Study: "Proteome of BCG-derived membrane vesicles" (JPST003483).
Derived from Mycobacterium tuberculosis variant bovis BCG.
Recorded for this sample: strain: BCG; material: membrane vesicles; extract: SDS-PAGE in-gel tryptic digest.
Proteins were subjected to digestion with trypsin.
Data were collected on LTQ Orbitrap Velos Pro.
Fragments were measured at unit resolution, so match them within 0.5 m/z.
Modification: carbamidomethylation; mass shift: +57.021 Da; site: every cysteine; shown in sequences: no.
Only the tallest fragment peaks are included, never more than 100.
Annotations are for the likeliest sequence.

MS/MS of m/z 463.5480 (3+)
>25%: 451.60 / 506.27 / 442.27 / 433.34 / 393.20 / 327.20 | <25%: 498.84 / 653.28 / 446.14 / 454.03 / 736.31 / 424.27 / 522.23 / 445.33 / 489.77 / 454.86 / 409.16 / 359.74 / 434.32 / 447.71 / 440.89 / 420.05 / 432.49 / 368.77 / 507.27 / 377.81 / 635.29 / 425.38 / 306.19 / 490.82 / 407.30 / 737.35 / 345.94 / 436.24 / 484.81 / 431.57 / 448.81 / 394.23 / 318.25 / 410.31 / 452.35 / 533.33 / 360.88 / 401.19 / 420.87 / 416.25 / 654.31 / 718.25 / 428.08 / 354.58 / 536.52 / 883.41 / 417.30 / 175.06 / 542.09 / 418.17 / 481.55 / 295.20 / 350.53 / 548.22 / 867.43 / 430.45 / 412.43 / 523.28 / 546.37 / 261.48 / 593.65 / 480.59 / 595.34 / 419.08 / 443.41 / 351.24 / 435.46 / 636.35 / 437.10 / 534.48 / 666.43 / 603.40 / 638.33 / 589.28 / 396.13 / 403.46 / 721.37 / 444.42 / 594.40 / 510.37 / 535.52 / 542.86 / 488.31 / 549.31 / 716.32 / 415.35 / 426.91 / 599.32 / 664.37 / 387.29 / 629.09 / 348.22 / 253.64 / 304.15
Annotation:
ion	m/z
y1 +R	175.06
y2 +M	306.19
y3 +S	393.20
y4 +L	506.27
y5 +M(ox)	653.28
y5++	327.20
b2 +FR	304.15
b4 +ED	548.22
b6 +ST	736.31
b7 +M(ox)	883.41
b7++	442.27
b8++ +L	498.84
y4-H2O	488.31
b6-H2O++	359.74
b8-H2O++	489.77
b6++ or y6-H2O++	368.77
b3 or b7-H2O++	433.34
y3 M+1	394.23
y4 M+1	507.27
y5 M+1	654.31
Candidates, best first:
  FREDSTM(ox)LSMR, high, 99%
Modified residues: oxidation on M7
Calculated mass: 1387.6224 Da
Precursor error: -0.2 ppm
Matched intensity: 41%
Backbone bonds with an ion: 7 of 10
Measured neutral mass: 1387.622 Da
Order not shown by the fragments: F1-R2, E3-D4, S5-T6